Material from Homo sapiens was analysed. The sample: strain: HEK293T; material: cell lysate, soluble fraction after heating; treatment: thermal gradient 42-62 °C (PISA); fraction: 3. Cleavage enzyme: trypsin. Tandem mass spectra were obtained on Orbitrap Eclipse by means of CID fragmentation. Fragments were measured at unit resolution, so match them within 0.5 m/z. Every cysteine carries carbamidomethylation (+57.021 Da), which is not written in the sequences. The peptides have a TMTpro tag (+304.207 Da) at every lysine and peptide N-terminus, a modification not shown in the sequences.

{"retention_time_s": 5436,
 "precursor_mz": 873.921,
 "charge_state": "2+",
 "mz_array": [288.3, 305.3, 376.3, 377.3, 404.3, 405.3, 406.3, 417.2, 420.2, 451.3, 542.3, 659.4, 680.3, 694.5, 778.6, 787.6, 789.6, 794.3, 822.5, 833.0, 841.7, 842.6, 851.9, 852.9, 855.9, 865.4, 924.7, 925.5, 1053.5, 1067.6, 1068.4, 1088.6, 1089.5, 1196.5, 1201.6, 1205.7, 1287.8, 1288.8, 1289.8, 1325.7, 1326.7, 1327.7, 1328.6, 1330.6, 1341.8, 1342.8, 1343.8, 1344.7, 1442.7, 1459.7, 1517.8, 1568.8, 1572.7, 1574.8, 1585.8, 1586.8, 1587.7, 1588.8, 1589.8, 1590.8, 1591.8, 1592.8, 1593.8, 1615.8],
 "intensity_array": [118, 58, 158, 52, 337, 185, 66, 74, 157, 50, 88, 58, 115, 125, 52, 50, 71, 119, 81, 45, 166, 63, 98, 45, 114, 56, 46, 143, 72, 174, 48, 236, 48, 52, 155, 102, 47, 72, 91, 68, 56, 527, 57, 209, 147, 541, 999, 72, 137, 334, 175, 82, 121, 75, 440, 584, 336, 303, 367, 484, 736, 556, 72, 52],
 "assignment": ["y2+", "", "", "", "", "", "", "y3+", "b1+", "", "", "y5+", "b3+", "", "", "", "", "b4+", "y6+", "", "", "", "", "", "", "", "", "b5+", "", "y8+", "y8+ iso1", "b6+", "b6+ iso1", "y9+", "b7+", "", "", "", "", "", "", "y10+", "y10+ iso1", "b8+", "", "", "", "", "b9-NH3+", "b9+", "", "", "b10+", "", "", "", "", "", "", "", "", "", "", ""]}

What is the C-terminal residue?
Arginine [R].

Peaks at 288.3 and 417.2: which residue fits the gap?
Gap 128.9: glutamate (E), residue mass 129.0.

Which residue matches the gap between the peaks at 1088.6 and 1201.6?
With a residue mass of 113.1, leucine or isoleucine (L/I) matches the gap of 113.0.

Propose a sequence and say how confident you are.
DMENMYIEELR, very high, 99%

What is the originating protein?
Calcium-dependent secretion activator 2 (CADPS2, Q86UW7), residues 300 to 310.

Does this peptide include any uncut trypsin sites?
No missed cleavages.

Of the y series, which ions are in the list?
y2, y3, y5, y6, y8, y9 and y10.

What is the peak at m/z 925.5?
That peak, m/z 925.5, is b5+: the first 5 residues (DMENM), charge 1+.